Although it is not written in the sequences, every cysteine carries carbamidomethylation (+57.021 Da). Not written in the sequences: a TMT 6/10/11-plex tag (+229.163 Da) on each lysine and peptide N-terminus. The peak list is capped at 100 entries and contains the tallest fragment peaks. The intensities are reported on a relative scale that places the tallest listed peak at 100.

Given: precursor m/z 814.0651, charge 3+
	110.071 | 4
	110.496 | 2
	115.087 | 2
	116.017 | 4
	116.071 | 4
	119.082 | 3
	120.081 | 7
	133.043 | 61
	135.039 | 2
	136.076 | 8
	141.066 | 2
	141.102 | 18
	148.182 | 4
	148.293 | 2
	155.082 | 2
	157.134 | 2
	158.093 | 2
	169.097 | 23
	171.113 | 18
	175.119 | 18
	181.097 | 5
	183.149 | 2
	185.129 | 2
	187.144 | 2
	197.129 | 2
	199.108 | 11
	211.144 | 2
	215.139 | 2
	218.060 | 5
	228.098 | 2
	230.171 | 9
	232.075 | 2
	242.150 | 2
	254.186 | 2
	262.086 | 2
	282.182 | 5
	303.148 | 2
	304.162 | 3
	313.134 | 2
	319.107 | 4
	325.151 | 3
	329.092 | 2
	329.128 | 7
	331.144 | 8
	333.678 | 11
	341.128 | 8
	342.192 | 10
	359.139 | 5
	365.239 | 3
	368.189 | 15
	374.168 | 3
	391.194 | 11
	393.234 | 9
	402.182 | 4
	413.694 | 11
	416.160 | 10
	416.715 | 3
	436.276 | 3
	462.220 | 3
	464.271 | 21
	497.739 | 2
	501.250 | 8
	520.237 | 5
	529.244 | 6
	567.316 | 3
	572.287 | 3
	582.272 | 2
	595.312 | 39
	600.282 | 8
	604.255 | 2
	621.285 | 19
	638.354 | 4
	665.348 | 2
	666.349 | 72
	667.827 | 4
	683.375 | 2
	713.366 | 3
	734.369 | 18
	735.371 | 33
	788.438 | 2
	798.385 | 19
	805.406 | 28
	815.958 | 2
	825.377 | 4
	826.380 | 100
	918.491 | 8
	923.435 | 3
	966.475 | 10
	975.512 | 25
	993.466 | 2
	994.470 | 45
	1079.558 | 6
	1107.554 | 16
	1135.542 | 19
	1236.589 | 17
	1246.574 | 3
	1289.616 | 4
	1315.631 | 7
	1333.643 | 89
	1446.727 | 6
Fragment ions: immonium C(cam) (133.043) | immonium Y (136.076) | internal PA-CO (141.102) | internal AL-CO (157.134) | y1-NH3+ (158.093) | internal PA (169.097) | internal GL (171.113) | y1+ (175.119) | internal PT-H2O (181.097) | internal LP-CO (183.149) | internal AL (185.129) | internal IT-CO (187.144) | internal IT-H2O (197.129) | internal PT (199.108) | internal LP (211.144) | internal IT (215.139) | internal CG (218.060) | cleaved tag (230.171) | internal AC (232.075) | internal GLA (242.150) | internal TC (262.086) | internal PAL (282.182) | y2+ (304.162) | internal TCG (319.107) | internal ACP (329.128) | internal CGL (331.144) | internal PTC-H2O (341.128) | internal PTC (359.139) | a1+ (365.239) | y3-NH3+ (374.168) | y3+ (391.194) | b1+ (393.234) | internal CGLA (402.182) | internal PTCG (416.160) | a2+ (436.276) | b2+ (464.271) | y4+ (520.237) | internal PTCGL (529.244) | a3+ (567.316) | b3+ (595.312) | internal PTCGLA (600.282) | y5-NH3+ (604.255) | y5+ (621.285) | a4+ (638.354) | b4+ (666.349) | y6+ (734.369) | a5+ (798.385) | y7+ (805.406) | b5+ (826.380) | y8+ (918.491) | b6+ (923.435) | a7+ (966.475) | y9+ (975.512) | b7+ (994.470) | a8+ (1079.558) | b8+ (1107.554) | y10+ (1135.542) | y11+ (1236.589) | y12-H2O+ (1315.631) | y12+ (1333.643) | y13+ (1446.727)
Peptide matches:
* YAMACPALPTCGLAITESER (high, 99%)
Chemical formula: C101[13C]4H171N26[15N]O33S3; Monoisotopic mass: 2439.1799 Da; Bonds covered: 19 of 19; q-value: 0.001; Observed mass: 2439.173 Da; Residues whose order the peaks leave open: none

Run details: Sample organism: Synechococcus elongatus PCC 7942 = FACHB-805. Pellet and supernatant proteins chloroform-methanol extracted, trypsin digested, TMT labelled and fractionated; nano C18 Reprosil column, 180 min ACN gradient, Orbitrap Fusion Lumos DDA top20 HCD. Sample details: strain: PCC 7942; time: dawn; extract: insoluble pellet fraction. Protein digestion was performed with trypsin. Recorded with HCD fragmentation (instrument: Orbitrap Fusion Lumos).